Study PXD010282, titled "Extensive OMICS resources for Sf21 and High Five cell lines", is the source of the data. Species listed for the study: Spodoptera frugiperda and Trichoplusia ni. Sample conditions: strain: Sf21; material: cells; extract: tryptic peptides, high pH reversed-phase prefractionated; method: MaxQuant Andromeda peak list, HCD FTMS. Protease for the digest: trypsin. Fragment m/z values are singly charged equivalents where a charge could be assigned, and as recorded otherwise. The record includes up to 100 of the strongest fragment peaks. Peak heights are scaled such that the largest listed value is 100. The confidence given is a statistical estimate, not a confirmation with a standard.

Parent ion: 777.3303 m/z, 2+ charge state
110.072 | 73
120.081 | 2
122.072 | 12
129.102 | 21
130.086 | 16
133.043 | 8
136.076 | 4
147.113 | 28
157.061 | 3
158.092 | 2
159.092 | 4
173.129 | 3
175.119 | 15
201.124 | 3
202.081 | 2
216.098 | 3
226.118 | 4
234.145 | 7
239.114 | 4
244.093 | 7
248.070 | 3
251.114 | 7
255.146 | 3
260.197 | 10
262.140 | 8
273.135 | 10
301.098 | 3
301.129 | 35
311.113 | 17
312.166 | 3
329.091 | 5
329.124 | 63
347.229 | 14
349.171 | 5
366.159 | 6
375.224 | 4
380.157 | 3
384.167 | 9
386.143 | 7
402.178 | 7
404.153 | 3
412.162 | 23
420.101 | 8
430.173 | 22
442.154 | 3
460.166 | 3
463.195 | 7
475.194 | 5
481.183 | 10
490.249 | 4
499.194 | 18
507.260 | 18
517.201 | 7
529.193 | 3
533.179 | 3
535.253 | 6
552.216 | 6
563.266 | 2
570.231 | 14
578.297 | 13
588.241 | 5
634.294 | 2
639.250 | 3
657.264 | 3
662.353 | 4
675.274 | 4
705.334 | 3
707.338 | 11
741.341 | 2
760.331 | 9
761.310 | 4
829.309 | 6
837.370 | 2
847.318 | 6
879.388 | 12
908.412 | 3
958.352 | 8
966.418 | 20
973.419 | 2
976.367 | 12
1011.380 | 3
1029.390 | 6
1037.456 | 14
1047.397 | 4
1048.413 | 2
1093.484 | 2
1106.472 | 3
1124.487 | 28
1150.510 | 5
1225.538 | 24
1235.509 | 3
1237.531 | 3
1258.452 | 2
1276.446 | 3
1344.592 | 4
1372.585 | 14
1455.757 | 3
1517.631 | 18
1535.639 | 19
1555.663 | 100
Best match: [Formyl]-YHTSASGDEAC[Carbamidomethyl]SLK
Confidence: 90%
Modified residues: formylation on the N-terminus and carbamidomethylation on C11 | Chemical formula: C63H96N18O26S | Precursor mass error: -0.2 ppm | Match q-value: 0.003 | Neutral mass: 1552.646 Da
Identified fragments: imm. H 110.07, y1-H2O 129.10, y1-NH3 130.09, imm. C(cam) 133.04, imm. Y 136.08, y1 147.11, int. SL-CO 173.13, int. SL 201.12, int. ASG 216.10, int. HT 239.11, int. C[Carbamidomethyl]S 248.07, y2 260.20, a2 301.13, b2-H2O 311.11, b2 329.12, y3 347.23, a3 402.18, b3-H2O 412.16, b3 430.17, b4-H2O 499.19, y4 507.26, b4 517.20, b5-H2O 570.23, y5 578.30, b5 588.24, b6-H2O 657.26, b6 675.27, y6 707.34, b8-H2O 829.31, b8 847.32, y8 879.39, b9-H2O 958.35, y9 966.42, b9 976.37, b10-H2O 1029.39, y10 1037.46, b10 1047.40, y11-H2O 1106.47, y11 1124.49, y12 1225.54, b12-H2O 1276.45, y13-H2O 1344.59